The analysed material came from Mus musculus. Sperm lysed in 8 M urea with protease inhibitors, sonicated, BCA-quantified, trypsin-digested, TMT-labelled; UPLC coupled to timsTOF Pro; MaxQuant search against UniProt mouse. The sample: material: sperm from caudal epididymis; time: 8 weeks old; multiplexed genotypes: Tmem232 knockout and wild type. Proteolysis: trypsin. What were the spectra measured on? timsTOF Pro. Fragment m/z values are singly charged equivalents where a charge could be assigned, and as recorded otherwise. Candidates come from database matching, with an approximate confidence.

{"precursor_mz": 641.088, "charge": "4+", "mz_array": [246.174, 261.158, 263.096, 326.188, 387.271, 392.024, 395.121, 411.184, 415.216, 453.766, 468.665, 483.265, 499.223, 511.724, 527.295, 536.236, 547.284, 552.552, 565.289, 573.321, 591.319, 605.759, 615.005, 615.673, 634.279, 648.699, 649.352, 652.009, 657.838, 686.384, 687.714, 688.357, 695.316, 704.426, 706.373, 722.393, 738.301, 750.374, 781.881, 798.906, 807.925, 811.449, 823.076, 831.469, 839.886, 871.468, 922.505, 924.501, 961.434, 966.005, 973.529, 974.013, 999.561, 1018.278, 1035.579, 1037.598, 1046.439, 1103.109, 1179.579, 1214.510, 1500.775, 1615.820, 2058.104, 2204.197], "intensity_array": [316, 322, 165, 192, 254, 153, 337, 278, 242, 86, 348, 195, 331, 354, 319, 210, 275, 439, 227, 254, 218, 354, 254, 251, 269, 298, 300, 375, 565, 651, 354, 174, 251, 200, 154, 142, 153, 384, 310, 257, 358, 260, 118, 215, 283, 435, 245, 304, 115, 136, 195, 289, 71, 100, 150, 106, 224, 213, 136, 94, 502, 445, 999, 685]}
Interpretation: EDIFLTTKLWC(+57.02)TFHRPELVR (secure)
Modified residues: carbamidomethylation on C11; Chemical formula: C118H181N31O31S; Cleavages seen: 10 of 19; Taxon: Mus musculus; Neutral mass: 2560.323 Da; Order taken from the database: D2-I3, L5-T6, K8-L9, C11-T12, H14-E17, L18-R20
Assigned peaks: 2204.197 (y17), 686.384 (y16^3+), 657.838 (y10^2+), 1500.775 (y11), 871.468 (y13^2+), 527.295 (y8^2+), 811.449 (y19^3+), 798.906 (y12-NH3^2+), 387.271 (y3), 615.005 (y14^3+), 1035.579 (y8-H2O), 453.766 (y7^2+)